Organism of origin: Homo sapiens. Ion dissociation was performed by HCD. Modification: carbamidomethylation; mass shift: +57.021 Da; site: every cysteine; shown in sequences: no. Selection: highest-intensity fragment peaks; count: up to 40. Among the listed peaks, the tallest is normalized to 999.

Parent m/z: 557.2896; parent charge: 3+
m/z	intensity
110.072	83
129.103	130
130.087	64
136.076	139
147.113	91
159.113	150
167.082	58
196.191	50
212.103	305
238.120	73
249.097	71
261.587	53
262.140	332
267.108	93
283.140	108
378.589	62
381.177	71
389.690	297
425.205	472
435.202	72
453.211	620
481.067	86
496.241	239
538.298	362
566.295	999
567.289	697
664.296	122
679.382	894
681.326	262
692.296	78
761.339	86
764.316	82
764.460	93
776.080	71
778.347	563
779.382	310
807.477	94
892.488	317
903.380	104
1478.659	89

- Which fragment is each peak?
  147.113  y1
262.140  y2
425.205  y3
496.241  y4
681.326  y6
389.690  y7(2+)
453.211  b4
566.295  b5
679.382  b6
892.488  b8
129.103  y1-H2O
130.087  y1-NH3
664.296  y6-NH3
761.339  y7-NH3
381.177  y7-NH3(2+)
435.202  b4-H2O
159.113  a2
538.298  a5
212.103  internal NP
249.097  internal EH-H2O
267.108  internal EH
283.140  internal PNA
110.072  Imm-H
136.076  Imm-Y

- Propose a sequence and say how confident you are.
  #1 SVEHIIVNPNAAYDK, probability 99%

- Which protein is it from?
  Dynactin subunit 2 (DCTN2, Q13561), residues 42 to 56.